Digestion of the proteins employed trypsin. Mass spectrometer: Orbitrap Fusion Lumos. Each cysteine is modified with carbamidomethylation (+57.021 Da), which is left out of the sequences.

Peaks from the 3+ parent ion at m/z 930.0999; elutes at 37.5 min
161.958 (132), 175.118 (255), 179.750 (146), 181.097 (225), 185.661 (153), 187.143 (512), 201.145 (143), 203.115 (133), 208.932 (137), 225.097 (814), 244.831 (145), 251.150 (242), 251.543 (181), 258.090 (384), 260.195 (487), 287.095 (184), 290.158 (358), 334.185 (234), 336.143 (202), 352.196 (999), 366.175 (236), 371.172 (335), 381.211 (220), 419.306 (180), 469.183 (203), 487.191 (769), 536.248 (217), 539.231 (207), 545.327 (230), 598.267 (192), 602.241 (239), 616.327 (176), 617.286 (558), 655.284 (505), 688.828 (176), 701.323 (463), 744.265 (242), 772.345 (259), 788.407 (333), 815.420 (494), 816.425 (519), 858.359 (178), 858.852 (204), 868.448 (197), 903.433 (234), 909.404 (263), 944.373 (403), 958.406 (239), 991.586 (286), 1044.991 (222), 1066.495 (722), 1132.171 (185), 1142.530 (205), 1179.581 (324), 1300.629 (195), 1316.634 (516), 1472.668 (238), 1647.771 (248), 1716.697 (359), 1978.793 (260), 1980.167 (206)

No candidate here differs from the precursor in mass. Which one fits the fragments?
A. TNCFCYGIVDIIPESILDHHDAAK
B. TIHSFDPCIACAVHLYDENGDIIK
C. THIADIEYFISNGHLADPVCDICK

B fits best. Series b and y, matched ions: 0 for A, 14 for B and 2 for C.

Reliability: 0.99
Labelled peaks: y3(2+) (187.143) | y2 (260.195) | int NGD (287.095) | b3-H2O (334.185) | b3 (352.196) | int PCI (371.172) | int HSFD (487.191) | b9(2+) (536.248) | y5 (545.327) | int PCIAC (602.241) | b6 (701.323) | y7 (788.407) | y8 (903.433) | b8 (958.406) | y9 (1066.495) | b10 (1142.530) | y10 (1179.581) | y11 (1316.634) | b13 (1472.668)